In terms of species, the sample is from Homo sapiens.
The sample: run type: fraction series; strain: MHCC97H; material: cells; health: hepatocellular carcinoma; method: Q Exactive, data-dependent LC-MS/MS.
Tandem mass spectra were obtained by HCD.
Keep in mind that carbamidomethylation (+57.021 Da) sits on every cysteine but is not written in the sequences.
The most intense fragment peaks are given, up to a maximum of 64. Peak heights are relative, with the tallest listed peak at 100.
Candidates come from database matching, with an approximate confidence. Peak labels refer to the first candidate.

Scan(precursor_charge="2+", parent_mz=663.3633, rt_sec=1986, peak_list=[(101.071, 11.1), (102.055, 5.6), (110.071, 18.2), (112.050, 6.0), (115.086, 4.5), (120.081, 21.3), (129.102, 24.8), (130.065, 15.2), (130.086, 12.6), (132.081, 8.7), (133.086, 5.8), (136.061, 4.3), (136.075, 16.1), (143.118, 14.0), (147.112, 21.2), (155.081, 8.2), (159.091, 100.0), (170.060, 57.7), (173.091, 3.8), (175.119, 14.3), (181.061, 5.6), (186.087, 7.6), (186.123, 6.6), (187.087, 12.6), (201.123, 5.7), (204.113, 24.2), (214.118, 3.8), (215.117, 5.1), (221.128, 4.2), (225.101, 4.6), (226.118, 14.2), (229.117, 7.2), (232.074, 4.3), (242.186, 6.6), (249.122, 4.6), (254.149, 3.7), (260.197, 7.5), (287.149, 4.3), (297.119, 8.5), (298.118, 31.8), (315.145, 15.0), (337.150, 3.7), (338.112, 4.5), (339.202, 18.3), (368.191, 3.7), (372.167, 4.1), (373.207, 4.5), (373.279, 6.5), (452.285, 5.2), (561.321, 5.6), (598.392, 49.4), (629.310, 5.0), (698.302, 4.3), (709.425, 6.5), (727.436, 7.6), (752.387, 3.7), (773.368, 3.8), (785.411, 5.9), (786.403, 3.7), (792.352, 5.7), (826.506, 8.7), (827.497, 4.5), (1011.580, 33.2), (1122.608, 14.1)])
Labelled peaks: {"y1": 147.112, "y2": 260.197, "y3": 373.279, "y5": 598.392, "y6": 727.436, "y7": 826.506, "y9": 1011.580, "b2": 315.145, "b3": 372.167, "y1-H2O": 129.102, "y1-NH3": 130.086, "y2-H2O": 242.186, "y6-H2O": 709.425, "y10-NH3": 1122.608, "y10-H2O²⁺": 561.321, "b2-NH3": 298.118, "a2": 287.149, "internal QG": 186.087, "internal VE-CO": 201.123, "internal PQ": 226.118, "internal VE": 229.117, "internal PQL": 339.202, "internal PQLL": 452.285, "imm. Q": 101.071, "imm. E": 102.055, "imm. W": 159.091}
Hits: {"WQGQVEPQLLK": "99%"}
PTMs: none; Molecular formula: C61H96N16O17; Calculated mass: 1324.7139 Da; Explained intensity: 56%; Backbone bonds with an ion: 8 of 10; Organism: Homo sapiens